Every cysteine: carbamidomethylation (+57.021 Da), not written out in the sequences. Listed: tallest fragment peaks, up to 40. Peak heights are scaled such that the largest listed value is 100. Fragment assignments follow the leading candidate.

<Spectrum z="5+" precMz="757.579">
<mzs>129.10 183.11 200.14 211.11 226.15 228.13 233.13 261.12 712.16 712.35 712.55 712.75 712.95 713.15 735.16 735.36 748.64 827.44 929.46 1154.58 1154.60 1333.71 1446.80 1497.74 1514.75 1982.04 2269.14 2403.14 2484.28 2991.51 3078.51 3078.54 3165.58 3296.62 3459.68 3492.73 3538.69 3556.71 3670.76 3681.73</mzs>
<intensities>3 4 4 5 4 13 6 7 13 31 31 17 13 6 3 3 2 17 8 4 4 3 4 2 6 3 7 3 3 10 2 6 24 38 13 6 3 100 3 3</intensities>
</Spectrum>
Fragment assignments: 3556.71 y30 | 3296.62 y28 | 3165.58 y27 | 3459.68 y29 | 228.13 b2 | 2991.51 y25 | 929.46 y8 | 261.12 internal PY | 233.13 internal PY-28 | 3492.73 y30-64 | 3078.54 y26 | 211.11 b2-17 | 226.15 internal PK | 200.14 a2 | 1154.60 y10 | 129.10 y1-18 | 1982.04 y17 | 2484.28 y21 | 3670.76 y31
Best hit: INPYMSSPCHIEM[Oxidation]ILTEKEQIVPKPEEEVAQK (0.85)
Matched intensity: 59%
Bonds covered: 11 of 31
Measured neutral mass: 3782.859 Da
Order not fixed by the main ion series: P8-I11, E12-L15, T16-V22, P23-K24, P25-K32

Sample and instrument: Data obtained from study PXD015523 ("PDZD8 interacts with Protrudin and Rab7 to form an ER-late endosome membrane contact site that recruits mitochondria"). Organism(s): Homo sapiens. Protease: trypsin. Acquisition was done on Q Exactive Plus. These are deconvoluted peaks, so an ion of higher charge, the precursor included, can appear at its 1+ m/z.